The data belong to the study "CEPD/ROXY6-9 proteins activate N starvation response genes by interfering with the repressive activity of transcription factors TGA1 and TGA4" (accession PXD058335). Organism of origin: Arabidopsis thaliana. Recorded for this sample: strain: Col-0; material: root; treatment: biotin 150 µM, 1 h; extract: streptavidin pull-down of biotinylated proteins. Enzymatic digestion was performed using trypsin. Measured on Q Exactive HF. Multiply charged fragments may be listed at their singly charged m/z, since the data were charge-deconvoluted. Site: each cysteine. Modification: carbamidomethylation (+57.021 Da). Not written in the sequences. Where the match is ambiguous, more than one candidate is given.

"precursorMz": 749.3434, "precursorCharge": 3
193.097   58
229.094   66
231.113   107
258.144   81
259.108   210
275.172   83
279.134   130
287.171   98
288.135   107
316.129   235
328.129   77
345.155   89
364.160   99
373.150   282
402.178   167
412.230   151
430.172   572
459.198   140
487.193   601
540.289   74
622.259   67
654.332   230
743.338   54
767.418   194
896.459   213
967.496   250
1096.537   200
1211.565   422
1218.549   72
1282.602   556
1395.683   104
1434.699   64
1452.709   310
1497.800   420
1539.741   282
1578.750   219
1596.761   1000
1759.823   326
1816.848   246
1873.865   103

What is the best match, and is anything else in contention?
[-17.0265]-QFGGGGYGSGLADEAELNQHQK
Match confidence: 0.99

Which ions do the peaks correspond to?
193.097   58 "unassigned"
229.094   66 "internal-GGGG"
231.113   107 "a(2)"
258.144   81 "y(2)-NH3"
259.108   210 "b(2)"
275.172   83 "y(2)"
279.134   130 "unassigned"
287.171   98 "unassigned"
288.135   107 "a(3)"
316.129   235 "b(3)"
328.129   77 "unassigned"
345.155   89 "a(4)"
364.160   99 "unassigned"
373.150   282 "b(4)"
402.178   167 "a(5)"
412.230   151 "y(3)"
430.172   572 "b(5)"
459.198   140 "a(6)"
487.193   601 "b(6)"
540.289   74 "y(4)"
622.259   67 "unassigned"
654.332   230 "y(5)"
743.338   54 "p-H2O³⁺"
767.418   194 "y(6)"
896.459   213 "y(7)"
967.496   250 "y(8)"
1096.537   200 "y(9)"
1211.565   422 "y(10)"
1218.549   72 "unassigned"
1282.602   556 "y(11)"
1395.683   104 "y(12)"
1434.699   64 "y(13)-H2O"
1452.709   310 "y(13)"
1497.800   420 "unassigned"
1539.741   282 "y(14)"
1578.750   219 "y(15)-H2O"
1596.761   1000 "y(15)"
1759.823   326 "y(16)"
1816.848   246 "y(17)"
1873.865   103 "y(18)"

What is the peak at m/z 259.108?
m/z 259.108 = b(2); the first 2 residues (QF), charge 1+.

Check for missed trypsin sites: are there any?
No missed sites.

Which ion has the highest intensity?
m/z 1596.761 is labelled y(15), which refers to the last 15 residues (GSGLADEAELNQHQK), charge 1+.

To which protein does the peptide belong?
SH3 domain-containing protein 2 (SH3P2, Q8VWF1), residues 25 to 46.